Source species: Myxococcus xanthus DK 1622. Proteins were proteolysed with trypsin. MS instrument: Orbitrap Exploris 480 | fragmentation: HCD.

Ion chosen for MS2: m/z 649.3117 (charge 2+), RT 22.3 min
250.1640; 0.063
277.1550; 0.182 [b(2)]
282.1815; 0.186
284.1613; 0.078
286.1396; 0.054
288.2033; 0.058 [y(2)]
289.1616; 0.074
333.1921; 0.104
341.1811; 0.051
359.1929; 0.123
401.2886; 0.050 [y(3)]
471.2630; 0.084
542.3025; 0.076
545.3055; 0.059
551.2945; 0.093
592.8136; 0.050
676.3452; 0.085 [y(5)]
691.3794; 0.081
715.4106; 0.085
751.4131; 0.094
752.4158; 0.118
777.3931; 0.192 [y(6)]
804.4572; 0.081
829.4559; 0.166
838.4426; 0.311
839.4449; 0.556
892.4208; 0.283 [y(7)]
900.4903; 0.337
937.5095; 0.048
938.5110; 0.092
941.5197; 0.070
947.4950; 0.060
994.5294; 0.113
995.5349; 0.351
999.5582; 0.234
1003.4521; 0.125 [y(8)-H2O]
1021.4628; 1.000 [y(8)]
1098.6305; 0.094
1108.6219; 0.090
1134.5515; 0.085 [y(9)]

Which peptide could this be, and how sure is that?
YIEDTC(+57.02)DLIR
Probability: 90%
Other possibilities: none found
Likely also present: VTVVANGIQEIR (2+), giving y(4) 545.31, y(6) 715.41, y(7) 829.46, y(8) 900.49, y(9) 999.56, y(10) 1098.63